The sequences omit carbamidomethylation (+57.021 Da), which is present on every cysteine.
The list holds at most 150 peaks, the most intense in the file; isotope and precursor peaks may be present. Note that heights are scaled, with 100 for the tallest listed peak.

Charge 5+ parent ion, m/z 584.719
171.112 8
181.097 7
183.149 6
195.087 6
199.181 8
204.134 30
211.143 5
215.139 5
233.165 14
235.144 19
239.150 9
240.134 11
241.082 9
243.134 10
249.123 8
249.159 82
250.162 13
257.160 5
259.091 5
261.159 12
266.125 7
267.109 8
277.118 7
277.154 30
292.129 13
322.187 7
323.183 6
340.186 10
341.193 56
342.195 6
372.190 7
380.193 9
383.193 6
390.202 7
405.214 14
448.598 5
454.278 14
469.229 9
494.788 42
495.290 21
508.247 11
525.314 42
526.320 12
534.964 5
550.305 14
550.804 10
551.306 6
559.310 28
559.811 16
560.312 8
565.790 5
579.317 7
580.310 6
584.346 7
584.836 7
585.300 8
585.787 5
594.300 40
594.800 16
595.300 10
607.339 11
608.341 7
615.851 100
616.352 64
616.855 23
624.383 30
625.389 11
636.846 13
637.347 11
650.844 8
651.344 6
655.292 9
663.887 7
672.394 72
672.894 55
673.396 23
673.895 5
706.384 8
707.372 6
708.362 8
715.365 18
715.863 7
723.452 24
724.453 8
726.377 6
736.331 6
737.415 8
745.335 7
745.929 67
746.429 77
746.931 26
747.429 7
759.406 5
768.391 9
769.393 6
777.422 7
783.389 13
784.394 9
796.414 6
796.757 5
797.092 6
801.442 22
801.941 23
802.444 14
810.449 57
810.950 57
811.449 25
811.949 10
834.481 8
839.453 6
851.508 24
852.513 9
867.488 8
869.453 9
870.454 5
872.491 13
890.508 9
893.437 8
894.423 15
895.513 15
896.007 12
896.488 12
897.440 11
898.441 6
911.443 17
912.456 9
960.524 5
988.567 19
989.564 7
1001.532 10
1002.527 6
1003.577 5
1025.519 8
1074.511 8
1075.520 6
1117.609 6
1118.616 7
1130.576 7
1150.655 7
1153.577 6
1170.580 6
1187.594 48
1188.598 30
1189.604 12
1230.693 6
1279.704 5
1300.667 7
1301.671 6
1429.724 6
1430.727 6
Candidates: {"LYQKPLEEEGIEFLLEHQVVAIHGK": 0.99}
Formula: C135H211N33O39
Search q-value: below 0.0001
From protein: NADH oxidase (nox, O67007)
Organism: Aquifex aeolicus
Precursor neutral mass: 2918.559 Da
Stretches of unproven order: L1-Y2, K4-L6, G24-K25
Fragment matches:
y2	204.134
y3	341.193
y4	454.278
y5	525.314
y6	624.383
y7	723.452
y8	851.508
y9	988.567
y9 2+	494.788
y10	1117.609
y10 2+	559.310
y11	1230.693
y11 2+	615.851
y12 2+	672.394
y12 3+	448.598
y13 2+	745.929
y14 2+	810.449
y19 3+	726.377
b2	277.154
b3	405.214
b7	872.491
b8	1001.532
b9	1130.576
b9 2+	565.790
b10	1187.594
b10 2+	594.300
b11	1300.667
b11 2+	650.844
b12	1429.724
b12 2+	715.365
y3-H2O	323.183
y8-NH3	834.481
y10-H2O 2+	550.305
y11-NH3 2+	607.339
y13-NH3 2+	737.415
y14-H2O 2+	801.442
a2	249.159
internal-GI	171.112
internal-PL-CO	183.149
internal-HG	195.087
internal-PL	211.143
internal-LE-CO	215.139
internal-FL-CO	233.165
internal-EE-H2O	241.082
internal-LE	243.134
internal-EF-CO	249.123
internal-QK	257.160
internal-EE	259.091
internal-FL	261.159
internal-HQ	266.125
internal-EH	267.109
internal-EF	277.118
internal-YQ	292.129
internal-AIH	322.187
internal-PLE	340.186
internal-IEF-H2O	372.190
internal-LEH	380.193
internal-IEF	390.202
internal-PLEE	469.229
internal-PLEEEG	655.292
a2 isotope	250.162
y3 isotope	342.195
y9 2+ isotope	495.290
y5 isotope	526.320
y10-H2O 2+ isotope	550.804
y10-H2O 2+ 2nd isotope	551.306
y10 2+ isotope	559.811
y10 2+ 2nd isotope	560.312
b10 2+ isotope	594.800
b10 2+ 2nd isotope	595.300
y11 2+ isotope	616.352
y11 2+ 2nd isotope	616.855
y6 isotope	625.389
b11 2+ isotope	651.344
y12 2+ isotope	672.894
y12 2+ 2nd isotope	673.396
y12 2+ 3rd isotope	673.895
b12 2+ isotope	715.863
y7 isotope	724.453
y13 2+ isotope	746.429
y13 2+ 2nd isotope	746.931
y13 2+ 3rd isotope	747.429
y14-H2O 2+ isotope	801.941
y14-H2O 2+ 2nd isotope	802.444
y14 2+ isotope	810.950
y14 2+ 2nd isotope	811.449
y14 2+ 3rd isotope	811.949
y8 isotope	852.513
y9 isotope	989.564
b8 isotope	1002.527
y10 isotope	1118.616
b10 isotope	1188.598
b10 2nd isotope	1189.604
b11 isotope	1301.671
b12 isotope	1430.727

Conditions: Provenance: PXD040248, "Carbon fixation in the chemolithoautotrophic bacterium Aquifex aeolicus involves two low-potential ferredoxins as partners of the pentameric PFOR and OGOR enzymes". Source organism: Aquifex aeolicus. Experimental condition: strain: VF5; material: cells; medium: SME mineral medium with H2/CO2 and thiosulfate; time: late exponential phase; extract: soluble fraction. The enzyme used for digestion was trypsin. The measurements used Q Exactive as the mass spectrometer and HCD for fragmentation.